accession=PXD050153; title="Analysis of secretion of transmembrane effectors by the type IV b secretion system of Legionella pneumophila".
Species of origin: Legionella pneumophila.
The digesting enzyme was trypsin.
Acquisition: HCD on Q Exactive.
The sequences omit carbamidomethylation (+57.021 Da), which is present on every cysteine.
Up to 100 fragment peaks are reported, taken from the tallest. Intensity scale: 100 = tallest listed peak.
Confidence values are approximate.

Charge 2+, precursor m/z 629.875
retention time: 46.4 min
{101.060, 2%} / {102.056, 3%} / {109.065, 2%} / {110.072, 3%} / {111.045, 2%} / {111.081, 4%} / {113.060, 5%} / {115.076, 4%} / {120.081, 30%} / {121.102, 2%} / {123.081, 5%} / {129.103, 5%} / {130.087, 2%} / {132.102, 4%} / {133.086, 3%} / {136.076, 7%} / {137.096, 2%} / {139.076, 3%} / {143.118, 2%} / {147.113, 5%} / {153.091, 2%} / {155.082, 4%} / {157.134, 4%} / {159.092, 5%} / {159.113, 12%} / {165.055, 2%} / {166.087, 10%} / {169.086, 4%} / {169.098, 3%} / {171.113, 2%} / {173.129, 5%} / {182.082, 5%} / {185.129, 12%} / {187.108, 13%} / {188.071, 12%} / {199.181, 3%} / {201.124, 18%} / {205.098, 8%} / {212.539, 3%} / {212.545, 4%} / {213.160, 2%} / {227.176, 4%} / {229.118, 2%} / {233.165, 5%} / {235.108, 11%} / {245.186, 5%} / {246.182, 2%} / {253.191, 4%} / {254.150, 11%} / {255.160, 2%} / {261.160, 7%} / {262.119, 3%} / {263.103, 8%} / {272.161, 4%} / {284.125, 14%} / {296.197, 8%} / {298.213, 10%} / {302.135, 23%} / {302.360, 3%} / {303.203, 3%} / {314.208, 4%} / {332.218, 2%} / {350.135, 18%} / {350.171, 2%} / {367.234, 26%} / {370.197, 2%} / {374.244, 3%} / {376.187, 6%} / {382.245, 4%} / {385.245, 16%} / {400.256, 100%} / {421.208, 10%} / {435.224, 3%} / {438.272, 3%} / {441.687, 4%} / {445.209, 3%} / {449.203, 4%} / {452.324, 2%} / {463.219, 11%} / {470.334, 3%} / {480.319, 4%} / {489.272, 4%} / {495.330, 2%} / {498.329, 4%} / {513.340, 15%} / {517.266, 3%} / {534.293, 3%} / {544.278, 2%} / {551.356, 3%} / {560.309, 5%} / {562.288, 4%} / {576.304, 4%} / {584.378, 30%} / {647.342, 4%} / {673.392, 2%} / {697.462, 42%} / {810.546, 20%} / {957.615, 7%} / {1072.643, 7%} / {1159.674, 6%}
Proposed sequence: VSDFLLAIPGVK (very high, 99%)
PTMs: none | Calculated mass: 1257.7333 Da | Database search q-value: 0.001 | Precursor neutral mass: 1257.735 Da | Stretches of unproven order: none
Interpreted peaks:
  120.081 immonium F
  129.103 y1-H2O
  130.087 y1-NH3
  147.113 y1
  155.082 internal PG
  157.134 internal LA-CO
  159.113 a2
  169.098 b2-H2O
  185.129 internal LA
  187.108 b2
  199.181 internal LL-CO
  227.176 internal LL
  233.165 internal FL-CO
  235.108 internal DF-CO
  246.182 y2
  254.150 internal PGV
  261.160 internal FL
  263.103 internal DF
  284.125 b3-H2O
  298.213 internal LLA
  302.135 b3
  303.203 y3
  350.135 internal SDF
  367.234 internal IPGV
  374.244 internal FLL
  376.187 internal DFL
  382.245 y4-H2O
  400.256 y4
  421.208 a4
  449.203 b4
  463.219 internal SDFL
  489.272 internal DFLL
  513.340 y5
  534.293 a5
  544.278 b5-H2O
  562.288 b5
  584.378 y6
  697.462 y7
  810.546 y8
  957.615 y9
  1072.643 y10
  1159.674 y11